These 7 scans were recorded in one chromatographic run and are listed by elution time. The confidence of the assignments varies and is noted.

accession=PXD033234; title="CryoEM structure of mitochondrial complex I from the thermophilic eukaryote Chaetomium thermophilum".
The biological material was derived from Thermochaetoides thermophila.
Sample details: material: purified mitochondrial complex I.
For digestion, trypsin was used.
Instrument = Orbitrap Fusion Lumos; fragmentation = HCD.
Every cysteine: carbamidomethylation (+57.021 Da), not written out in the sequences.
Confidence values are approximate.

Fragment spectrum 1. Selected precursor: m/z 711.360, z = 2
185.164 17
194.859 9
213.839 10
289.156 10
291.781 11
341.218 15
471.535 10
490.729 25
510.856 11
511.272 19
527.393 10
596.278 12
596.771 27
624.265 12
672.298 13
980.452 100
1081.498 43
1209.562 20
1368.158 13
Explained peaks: a2+ = 185.164 | b3+ = 341.218 | y9++ = 490.729 | y5+ = 511.272 | y11-H2O++ = 596.278 | y11-NH3++ = 596.771 | y9+ = 980.452 | y10+ = 1081.498 | y11+ = 1209.562
Candidate: IVQTPEQDAAHGR
Certainty: very likely
Formula: C59H96N20O21
Explained intensity: 72%
Backbone bonds with an ion: 4 of 12
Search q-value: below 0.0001
Source protein: Large ribosomal subunit protein uL29m (CTHT_0029680, G0S8F3)
Order not fixed by the main ion series: I1-V2, P5-D8, A9-R13

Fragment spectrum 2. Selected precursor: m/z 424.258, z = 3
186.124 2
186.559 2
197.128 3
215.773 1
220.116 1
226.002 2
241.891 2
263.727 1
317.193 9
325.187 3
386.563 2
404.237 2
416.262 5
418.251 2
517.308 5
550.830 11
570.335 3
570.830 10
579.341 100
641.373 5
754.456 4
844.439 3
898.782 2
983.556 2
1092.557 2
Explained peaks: y3+ = 317.193 | y11+++ = 386.563 | y4+ = 416.262 | precursor-H2O+++ = 418.251 | y5+ = 517.308 | y10++ = 550.830 | y11-H2O++ = 570.335 | y11-NH3++ = 570.830 | y11++ = 579.341 | b7+ = 754.456
Candidate: IGGLREKTVAAR
Certainty: very likely
Formula: C54H99N19O16
Explained intensity: 83%
Backbone bonds with an ion: 5 of 11
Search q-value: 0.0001
Source protein: Lon protease homolog, mitochondrial (PIM1, G0S8D7)
Order not fixed by the main ion series: G3-K7, A10-R12

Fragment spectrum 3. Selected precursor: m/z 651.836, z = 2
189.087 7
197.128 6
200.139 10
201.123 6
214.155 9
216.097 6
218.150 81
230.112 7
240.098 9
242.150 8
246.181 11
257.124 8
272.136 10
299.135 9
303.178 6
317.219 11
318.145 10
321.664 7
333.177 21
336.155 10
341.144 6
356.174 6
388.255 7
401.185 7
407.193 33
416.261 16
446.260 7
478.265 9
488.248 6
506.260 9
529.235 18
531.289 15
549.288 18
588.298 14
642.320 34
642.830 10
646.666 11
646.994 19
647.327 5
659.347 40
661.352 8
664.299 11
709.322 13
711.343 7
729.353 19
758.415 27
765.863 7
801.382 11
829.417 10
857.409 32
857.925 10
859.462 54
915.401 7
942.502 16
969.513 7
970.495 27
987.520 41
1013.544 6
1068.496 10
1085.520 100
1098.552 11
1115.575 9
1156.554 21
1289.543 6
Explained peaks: y2-H2O+ = 200.139 | y2-NH3+ = 201.123 | internal QL-CO = 214.155 | internal SQ = 216.097 | y2+ = 218.150 | internal QL = 242.150 | b2+ = 272.136 | b5++ = 321.664 | y3+ = 333.177 | b6-H2O++ = 356.174 | y4+ = 446.260 | b4+ = 529.235 | b5+ = 642.320 | precursor-H2O++ = 642.830 | y6+ = 661.352 | b6-H2O+ = 711.343 | b6+ = 729.353 | a7+ = 829.417 | b7+ = 857.409 | a8+ = 942.502 | b8+ = 970.495 | b9-NH3+ = 1068.496 | b9+ = 1085.520 | b10+ = 1156.554
Candidate: RDQELSQLDAK
Certainty: near certain
Formula: C53H91N17O21
Explained intensity: 48%
Backbone bonds with an ion: 8 of 10
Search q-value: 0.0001
Source protein: Uncharacterized protein (CTHT_0024800, G0S5M5)
Order not fixed by the main ion series: R1-D2, Q3-E4
Likely interfering peptide: STQQTVQDLQR, 2+, precursor 652.33. Ions: b2+ = 189.087 | y2+ = 303.178 | y3+ = 416.261 | y4+ = 531.289 | y5+ = 659.347 | y6+ = 758.415 | y7+ = 859.462 | y8+ = 987.520 | y9+ = 1115.575

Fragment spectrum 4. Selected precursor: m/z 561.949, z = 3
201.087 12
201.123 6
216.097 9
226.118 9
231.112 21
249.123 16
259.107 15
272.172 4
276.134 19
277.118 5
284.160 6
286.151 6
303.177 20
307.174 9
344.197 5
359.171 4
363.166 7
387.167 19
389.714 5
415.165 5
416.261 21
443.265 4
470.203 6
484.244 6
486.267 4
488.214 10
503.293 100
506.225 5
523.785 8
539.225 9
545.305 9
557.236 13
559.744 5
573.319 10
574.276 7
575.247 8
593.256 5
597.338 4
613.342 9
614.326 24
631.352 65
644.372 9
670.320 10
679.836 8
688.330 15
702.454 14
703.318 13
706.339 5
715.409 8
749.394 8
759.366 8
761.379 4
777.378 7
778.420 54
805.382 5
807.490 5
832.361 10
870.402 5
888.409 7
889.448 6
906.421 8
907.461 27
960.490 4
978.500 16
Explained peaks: internal AE = 201.087 | internal SL = 201.123 | internal QS = 216.097 | a2+ = 249.123 | b2-H2O+ = 259.107 | internal FQ = 276.134 | b2+ = 277.118 | y2-NH3+ = 286.151 | y2+ = 303.177 | y5-H2O++ = 307.174 | internal FQS = 363.166 | b3-H2O+ = 387.167 | y6++ = 389.714 | y3+ = 416.261 | y4-NH3+ = 486.267 | b4-H2O+ = 488.214 | y4+ = 503.293 | b4+ = 506.225 | b5-H2O+ = 575.247 | b5+ = 593.256 | y5-H2O+ = 613.342 | y5-NH3+ = 614.326 | y5+ = 631.352 | b6-H2O+ = 688.330 | b6+ = 706.339 | b7-H2O+ = 759.366 | b7+ = 777.378 | y6+ = 778.420 | b8-H2O+ = 888.409 | y7-H2O+ = 889.448 | b8+ = 906.421 | y7+ = 907.461 | y8-H2O+ = 960.490 | y8+ = 978.500
Candidate: EFQTSLAEFQSLQR
Certainty: near certain
Formula: C74H114N20O25
Explained intensity: 70%
Backbone bonds with an ion: 10 of 13
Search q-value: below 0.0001
Source protein: SNAP receptor-like protein (CTHT_0015850, G0S236)
Order not fixed by the main ion series: E1-F2, Q3-T4, Q13-R14

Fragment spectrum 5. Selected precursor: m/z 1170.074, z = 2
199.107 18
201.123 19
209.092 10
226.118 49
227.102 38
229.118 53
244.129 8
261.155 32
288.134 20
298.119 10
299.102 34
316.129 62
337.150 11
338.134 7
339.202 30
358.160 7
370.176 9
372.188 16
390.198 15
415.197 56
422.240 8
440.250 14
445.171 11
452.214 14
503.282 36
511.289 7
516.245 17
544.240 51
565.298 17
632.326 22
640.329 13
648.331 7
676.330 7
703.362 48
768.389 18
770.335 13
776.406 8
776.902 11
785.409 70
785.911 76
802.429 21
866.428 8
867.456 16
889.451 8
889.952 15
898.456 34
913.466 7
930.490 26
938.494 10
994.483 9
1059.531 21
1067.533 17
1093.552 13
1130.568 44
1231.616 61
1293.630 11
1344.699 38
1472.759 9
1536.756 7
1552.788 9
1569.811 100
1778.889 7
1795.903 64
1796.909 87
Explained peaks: internal EP-CO = 199.107 | a2+ = 201.123 | internal EP-H2O = 209.092 | internal PQ = 226.118 | internal EP = 227.102 | b2+ = 229.118 | y2-NH3+ = 244.129 | y2+ = 261.155 | internal EW-CO = 288.134 | internal EW-H2O = 298.119 | internal EW = 316.129 | internal PQL = 339.202 | y3-H2O+ = 372.188 | y3+ = 390.198 | b3+ = 415.197 | internal PQLT = 440.250 | internal EWE = 445.171 | internal PEPQ = 452.214 | y4+ = 503.282 | internal PQLTA = 511.289 | a4+ = 516.245 | b4+ = 544.240 | internal PEPQL = 565.298 | y5+ = 632.326 | internal PQLTAE = 640.329 | y6+ = 703.362 | b6+ = 770.335 | y14-H2O++ = 776.406 | y14-NH3++ = 776.902 | y14++ = 785.409 | y14++ M+1 = 785.911 | y7+ = 802.429 | y16-H2O++ = 889.451 | y16-H2O++ M+1 = 889.952 | y16++ = 898.456 | y8-NH3+ = 913.466 | y8+ = 930.490 | y9+ = 1059.531 | y10+ = 1130.568 | y11+ = 1231.616 | y12+ = 1344.699 | y13+ = 1472.759 | y14-NH3+ = 1552.788 | y14+ = 1569.811 | y16-NH3+ = 1778.889 | y16+ = 1795.903 | y16+ M+1 = 1796.909
Candidate: VEWEPEPQLTAEQVAELENK
Certainty: near certain
Formula: C103H159N25O37
Explained intensity: 88%
Backbone bonds with an ion: 16 of 19
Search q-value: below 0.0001
Source protein: NADH-ubiquinone oxidoreductase-like protein (CTHT_0029890, G0S8H4)
Order not fixed by the main ion series: V1-E2, P5-E6, N19-K20

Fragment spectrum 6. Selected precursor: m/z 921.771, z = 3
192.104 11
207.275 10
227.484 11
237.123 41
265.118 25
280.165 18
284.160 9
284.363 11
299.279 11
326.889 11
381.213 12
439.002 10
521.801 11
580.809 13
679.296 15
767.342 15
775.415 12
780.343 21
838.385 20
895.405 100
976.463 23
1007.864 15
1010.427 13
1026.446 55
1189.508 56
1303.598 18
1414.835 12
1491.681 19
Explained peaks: a2+ = 237.123 | b2+ = 265.118 | internal VPS = 284.160 | internal PVPS = 381.213 | b6+ = 679.296 | y5+ = 767.342 | b7+ = 780.343 | y6+ = 838.385 | y7+ = 895.405 | b9+ = 976.463 | y8+ = 1026.446 | y9+ = 1189.508
Candidate: TYADEVTPVPSITSLYMGANWYER
Certainty: very likely
Formula: C125H183N29O40S
Explained intensity: 66%
Backbone bonds with an ion: 9 of 23
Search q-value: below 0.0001
Source protein: NADH-ubiquinone oxidoreductase 30.4 kDa subunit-like protein (CTHT_0043400, G0S8U1)
Order not fixed by the main ion series: T1-Y2, A3-V6, P8-V9, P10-L15, N20-R24

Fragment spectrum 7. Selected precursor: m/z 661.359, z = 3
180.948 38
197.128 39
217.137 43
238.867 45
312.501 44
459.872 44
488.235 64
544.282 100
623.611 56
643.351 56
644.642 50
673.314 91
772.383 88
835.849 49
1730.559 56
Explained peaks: a2+ = 217.137 | y4+ = 488.235 | b5+ = 544.282 | y6+ = 673.314 | y7+ = 772.383
Candidate: MLGLEGVALVNIVANPDEK
Certainty: toss-up